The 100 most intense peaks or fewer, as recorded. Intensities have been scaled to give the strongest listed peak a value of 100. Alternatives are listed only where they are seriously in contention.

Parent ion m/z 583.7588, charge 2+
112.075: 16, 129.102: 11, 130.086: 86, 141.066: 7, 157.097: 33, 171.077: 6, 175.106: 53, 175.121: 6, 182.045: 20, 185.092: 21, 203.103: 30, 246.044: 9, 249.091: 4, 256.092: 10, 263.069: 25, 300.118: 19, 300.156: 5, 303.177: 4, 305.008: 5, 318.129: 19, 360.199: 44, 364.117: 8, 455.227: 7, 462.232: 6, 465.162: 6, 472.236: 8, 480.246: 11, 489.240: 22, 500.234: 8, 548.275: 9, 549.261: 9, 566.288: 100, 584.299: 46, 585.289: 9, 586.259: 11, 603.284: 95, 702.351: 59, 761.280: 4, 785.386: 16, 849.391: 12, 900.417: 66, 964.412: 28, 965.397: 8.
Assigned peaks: 175.121 (y1 +R); 303.177 (y2 +Q); 360.199 (y3 +G); 489.240 (y4 +E); 603.284 (y5 +N); 702.351 (y6 +V); 849.391 (y7 +M[Oxidation]); 964.412 (y8 +D); 203.103 (b2 +TT); 318.129 (b3 +D); 465.162 (b4 +M[Oxidation]); 586.259 (y5-NH3); 785.386 (y7-CH4SO); 900.417 (y8-CH4SO); 185.092 (b2-H2O); 300.118 (b3-H2O); 500.234 (b5-CH4SO); 175.106 (a2); 263.069 (int. DM[Oxidation]); 364.117 (int. TDM[Oxidation])
Suggested sequence: TTDM[Oxidation]VNEGQR
Posterior probability: 0.99
PTMs: oxidation on M4
Formula: C44H75N15O20S
Theoretical neutral mass: 1165.5034 Da
Mass error: -0.3 ppm
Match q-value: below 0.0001
From protein: 33 kDa chaperonin (hslO, P37565)
Observed mass: 1165.503 Da

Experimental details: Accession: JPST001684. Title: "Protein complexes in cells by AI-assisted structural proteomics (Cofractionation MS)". The sample material stems from Bacillus subtilis subsp. subtilis str. 168. Sample details: strain: 168. The protease used was trypsin. The instrument was Q Exactive.